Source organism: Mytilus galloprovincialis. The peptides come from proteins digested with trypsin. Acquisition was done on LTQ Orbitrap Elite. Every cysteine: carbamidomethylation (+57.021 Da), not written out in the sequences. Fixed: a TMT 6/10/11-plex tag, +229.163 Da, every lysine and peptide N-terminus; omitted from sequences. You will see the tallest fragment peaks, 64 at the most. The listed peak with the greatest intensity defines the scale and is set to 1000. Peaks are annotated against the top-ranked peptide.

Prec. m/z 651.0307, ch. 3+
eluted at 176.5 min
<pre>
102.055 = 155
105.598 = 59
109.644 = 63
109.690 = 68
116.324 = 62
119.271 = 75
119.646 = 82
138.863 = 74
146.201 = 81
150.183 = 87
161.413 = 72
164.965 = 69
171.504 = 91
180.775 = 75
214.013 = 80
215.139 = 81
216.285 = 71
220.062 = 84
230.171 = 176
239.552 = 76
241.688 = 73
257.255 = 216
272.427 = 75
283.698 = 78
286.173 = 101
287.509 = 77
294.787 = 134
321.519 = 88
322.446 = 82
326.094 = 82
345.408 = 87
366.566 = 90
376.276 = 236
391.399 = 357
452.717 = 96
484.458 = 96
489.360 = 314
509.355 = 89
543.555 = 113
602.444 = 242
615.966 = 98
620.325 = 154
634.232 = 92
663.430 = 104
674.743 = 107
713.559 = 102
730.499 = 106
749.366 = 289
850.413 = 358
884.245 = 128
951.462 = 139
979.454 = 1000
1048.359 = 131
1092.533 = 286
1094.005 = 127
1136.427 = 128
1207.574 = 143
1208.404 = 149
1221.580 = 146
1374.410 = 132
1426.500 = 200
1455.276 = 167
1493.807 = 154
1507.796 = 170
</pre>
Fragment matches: 376.276 y1 | 489.360 y2 | 602.444 y3 | 730.499 y4 | 620.325 b3 | 749.366 b4 | 850.413 b5 | 979.454 b6 | 1092.533 b7 | 1221.580 b8 | 951.462 a6 | 102.055 imm. E | 230.171 cleaved tag
Putative peptide: NFEETELEQLIK
Chance of being right: 99%
Next best: none
PTMs: only the fixed ones
Monoisotopic mass: 1950.0716 Da
Precursor mass error: -0.7 ppm
Explained intensity: 40%
Backbone bonds with an ion: 9 of 11
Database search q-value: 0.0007
Protein: EF-hand domain-containing protein (MGAL_10B006061, A0A8B6FWZ8)
Taxon: Mytilus galloprovincialis
Neutral mass: 1950.070 Da